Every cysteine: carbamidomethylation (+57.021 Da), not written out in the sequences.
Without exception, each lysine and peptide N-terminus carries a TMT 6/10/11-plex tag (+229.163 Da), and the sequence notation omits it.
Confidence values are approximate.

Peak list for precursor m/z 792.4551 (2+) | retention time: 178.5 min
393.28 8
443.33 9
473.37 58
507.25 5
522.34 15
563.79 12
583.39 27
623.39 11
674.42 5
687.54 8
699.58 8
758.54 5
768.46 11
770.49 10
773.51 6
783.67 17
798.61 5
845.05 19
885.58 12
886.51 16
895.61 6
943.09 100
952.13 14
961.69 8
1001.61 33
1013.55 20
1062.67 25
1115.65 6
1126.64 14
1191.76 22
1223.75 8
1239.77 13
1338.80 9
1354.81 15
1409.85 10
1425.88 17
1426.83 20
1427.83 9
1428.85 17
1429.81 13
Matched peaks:
* 699.58 = y6
* 798.61 = y7 +V
* 961.69 = y8 +Y
* 1062.67 = y9 +T
* 1191.76 = y10 +E
* 393.28 = b1 +Y
* 522.34 = b2 +E
* 623.39 = b3 +T
* 885.58 = b5 +YV
* 1013.55 = b6 +Q
* 1126.64 = b7 +L
* 1239.77 = b8 +L
* 1338.80 = b9 +V
* 1409.85 = b10 +A
* 768.46 = b4-H2O
* 758.54 = a4
* 783.67 = parent-H2O(2+)
Likeliest peptide: YETYVQLLVAR (confident, 99%)
Molecular formula: C71[13C]4H119N16[15N]O20
Theoretical neutral mass: 1582.8922 Da
Intensity explained: 33%
Backbone bonds with an ion: 10 of 10
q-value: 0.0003
Protein match: PH and SEC7 domain-containing protein 4 (PSD4, Q8NDX1)
Location: 975-985
Measured neutral mass: 1582.896 Da
Residues the ladder does not order: none

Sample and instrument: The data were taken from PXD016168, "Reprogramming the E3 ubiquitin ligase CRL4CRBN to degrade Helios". Species of origin: Homo sapiens. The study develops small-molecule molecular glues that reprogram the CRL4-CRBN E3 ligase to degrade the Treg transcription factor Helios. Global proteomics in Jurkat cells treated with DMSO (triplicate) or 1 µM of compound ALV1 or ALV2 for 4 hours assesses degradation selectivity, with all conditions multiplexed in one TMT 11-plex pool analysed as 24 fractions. The peptides result from digestion with trypsin. How were the spectra acquired? On Orbitrap Fusion Lumos, using CID. Fragment masses are of low resolution, good to about 0.5 m/z.